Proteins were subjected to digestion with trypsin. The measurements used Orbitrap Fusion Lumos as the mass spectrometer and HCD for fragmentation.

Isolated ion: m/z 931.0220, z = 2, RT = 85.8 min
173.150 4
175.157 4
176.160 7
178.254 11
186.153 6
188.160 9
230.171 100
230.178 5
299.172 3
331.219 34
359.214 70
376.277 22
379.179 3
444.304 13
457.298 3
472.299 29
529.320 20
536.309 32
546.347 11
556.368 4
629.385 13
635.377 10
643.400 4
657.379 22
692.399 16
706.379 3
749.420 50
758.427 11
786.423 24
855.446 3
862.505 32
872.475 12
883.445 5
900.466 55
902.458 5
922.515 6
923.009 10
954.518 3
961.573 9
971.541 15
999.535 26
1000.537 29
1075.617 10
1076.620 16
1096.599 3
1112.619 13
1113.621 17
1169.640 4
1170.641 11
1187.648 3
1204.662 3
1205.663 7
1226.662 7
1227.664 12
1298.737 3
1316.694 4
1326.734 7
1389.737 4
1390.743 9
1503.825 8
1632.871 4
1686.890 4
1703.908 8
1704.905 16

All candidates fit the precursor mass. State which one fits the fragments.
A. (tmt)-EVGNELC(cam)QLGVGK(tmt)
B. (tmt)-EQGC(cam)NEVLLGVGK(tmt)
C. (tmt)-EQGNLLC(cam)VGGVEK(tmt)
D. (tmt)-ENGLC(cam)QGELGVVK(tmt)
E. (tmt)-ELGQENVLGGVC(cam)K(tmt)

E, namely (tmt)-ELGQENVLGGVC(cam)K(tmt). The counts of b and y ions that match are 2 for A, 2 for B, 2 for C, 2 for D and 20 for E.

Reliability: 0.99
Assignments:
* 230.17 = tag ion
* 299.17 = int. LGQ
* 331.22 = a1
* 359.21 = b1
* 376.28 = y1
* 444.30 = a2
* 472.30 = b2
* 529.32 = b3
* 536.31 = y2
* 629.39 = a4
* 635.38 = y3
* 657.38 = b4
* 692.40 = y4
* 749.42 = y5
* 758.43 = a5
* 786.42 = b5
* 862.51 = y6
* 872.48 = a6
* 883.45 = b6-17
* 900.47 = b6
* 922.52 = prec-17(2+)
* 923.01 = prec-17(2+) 13C
* 961.57 = y7
* 971.54 = a7
* 999.54 = b7
* 1000.54 = b7 13C
* 1075.62 = y8
* 1112.62 = b8
* 1113.62 = b8 13C
* 1169.64 = b9
* 1204.66 = y9
* 1226.66 = b10
* 1389.74 = y11